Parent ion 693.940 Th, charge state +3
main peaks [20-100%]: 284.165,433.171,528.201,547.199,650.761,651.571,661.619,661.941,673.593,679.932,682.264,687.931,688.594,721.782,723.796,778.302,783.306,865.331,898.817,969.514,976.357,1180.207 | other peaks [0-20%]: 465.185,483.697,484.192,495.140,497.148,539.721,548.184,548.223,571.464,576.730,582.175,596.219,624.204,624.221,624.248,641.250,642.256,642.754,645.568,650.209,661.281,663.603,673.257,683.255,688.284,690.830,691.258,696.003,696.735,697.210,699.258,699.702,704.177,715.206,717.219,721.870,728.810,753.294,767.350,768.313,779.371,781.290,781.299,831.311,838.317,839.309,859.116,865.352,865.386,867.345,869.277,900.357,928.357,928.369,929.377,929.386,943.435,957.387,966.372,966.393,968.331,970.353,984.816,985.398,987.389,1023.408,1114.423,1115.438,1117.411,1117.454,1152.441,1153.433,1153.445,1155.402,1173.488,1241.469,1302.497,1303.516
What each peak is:
641.250	y4
778.302	y5 +H
865.331	y6 +S
433.171	y6^2
966.393	y7 +T
483.697	y7^2
548.223	y8^2 +E
1152.441	y9 +G
576.730	y9^2
723.796	y11^2 +FF
547.199	b4
781.290	b6 +SF
928.357	b7 +F
985.398	b8 +G
1114.423	b9 +E
1302.497	b11 +TS
898.817	b14^2 +HNY[Phospho]
624.221	y4-NH3
484.192	b8-H2O^2
642.754	b11-H2O^2
768.313	b13-H2O^2
753.294	a6
957.387	a8
661.281	precursor-H3PO4^3
687.931	precursor-H2O^3
495.140	int. HNY[Phospho]
661.619	precursor-H3PO4^3+i
Sequence: C[Carbamidomethyl]RDDSFFGETSHNY[Phospho]HK, 0.99
PTMs: carbamidomethylation on C1 and phosphorylation on Y14
Elemental formula: C85H119N26O32PS
Calculated mass: 2078.7942 Da
Intensity explained: 31%
Source protein: Matrin-3 (MATR3, P43243)
Precursor neutral mass: 2078.798 Da
Order not fixed by the main ion series: C1-D4, N13-Y14, H15-K16

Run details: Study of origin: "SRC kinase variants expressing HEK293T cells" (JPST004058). Sample source (organism): Homo sapiens. Experimental condition: strain: HEK293T; material: cell lysate; extract: TiO2 phosphopeptide enrichment. Digestion enzyme: trypsin.